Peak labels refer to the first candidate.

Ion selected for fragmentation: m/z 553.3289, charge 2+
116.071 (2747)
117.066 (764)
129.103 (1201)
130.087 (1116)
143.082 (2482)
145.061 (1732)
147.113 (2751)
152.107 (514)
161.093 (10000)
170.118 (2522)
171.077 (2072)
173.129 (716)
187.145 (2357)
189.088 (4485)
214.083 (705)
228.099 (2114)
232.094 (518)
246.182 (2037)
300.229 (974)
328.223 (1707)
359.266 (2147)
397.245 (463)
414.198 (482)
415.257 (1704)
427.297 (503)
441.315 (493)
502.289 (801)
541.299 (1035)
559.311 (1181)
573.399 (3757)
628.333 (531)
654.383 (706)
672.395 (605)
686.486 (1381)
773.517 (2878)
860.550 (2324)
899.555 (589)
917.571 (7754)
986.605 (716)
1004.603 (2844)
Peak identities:
- 117.066: internal SG-CO
- 129.103: y1-H2O
- 130.087: y1-NH3
- 145.061: internal SG
- 147.113: y1
- 161.093: a2
- 171.077: b2-H2O
- 189.088: b2
- 214.083: internal SGS-H2O
- 228.099: b3-H2O
- 232.094: internal SGS
- 246.182: y2
- 300.229: internal IK[hydroxyisobutyryl]-CO
- 328.223: internal IK[hydroxyisobutyryl]
- 359.266: y3
- 397.245: internal SIK[hydroxyisobutyryl]-H2O
- 415.257: internal SIK[hydroxyisobutyryl]
- 427.297: internal K[hydroxyisobutyryl]IV
- 502.289: internal SSIK[hydroxyisobutyryl]
- 573.399: y4
- 686.486: y5
- 773.517: y6
- 860.550: y7
- 899.555: y8-H2O
- 917.571: y8
- 1004.603: y9
Shortlist:
1. TSGSSIK[hydroxyisobutyryl]IVK (90%)
Chemical formula: C48H88N12O17
Calculated mass: 1104.6390 Da
Source protein: ATP synthase F(1) complex subunit epsilon, mitochondrial (Atp5f1e, P56382)
Protein positions: 38-47
Taxon: Mus musculus
Residues whose order the peaks leave open: none

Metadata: The origin of the sample is Mus musculus. Proteolysis was carried out with trypsin. Note that the data were acquired on Q Exactive Plus with HCD fragmentation.